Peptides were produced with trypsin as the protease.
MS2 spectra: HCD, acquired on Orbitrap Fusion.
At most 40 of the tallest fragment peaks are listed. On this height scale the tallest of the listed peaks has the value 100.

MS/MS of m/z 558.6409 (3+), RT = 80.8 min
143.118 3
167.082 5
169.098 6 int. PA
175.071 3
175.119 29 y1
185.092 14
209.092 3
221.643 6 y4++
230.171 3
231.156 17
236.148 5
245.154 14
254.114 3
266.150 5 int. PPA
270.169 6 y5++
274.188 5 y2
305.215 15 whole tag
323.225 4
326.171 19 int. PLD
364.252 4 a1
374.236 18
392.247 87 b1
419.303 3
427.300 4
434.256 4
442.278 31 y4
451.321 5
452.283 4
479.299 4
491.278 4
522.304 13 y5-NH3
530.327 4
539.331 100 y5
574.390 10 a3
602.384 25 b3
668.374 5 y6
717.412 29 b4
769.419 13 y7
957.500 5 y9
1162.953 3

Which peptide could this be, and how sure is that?
(+304.21)-SPLDSTTEPPAVR
Match probability: 99%

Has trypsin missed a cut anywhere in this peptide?
It has none.

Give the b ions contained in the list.
b1, b3 and b4.

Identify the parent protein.
SEC24 homolog C, COPII coat complex component (Sec24c, A0A0G2K626), residues 981 to 993.

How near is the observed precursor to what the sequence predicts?
Error in ppm: +3.1 (calculated m/z 558.6392).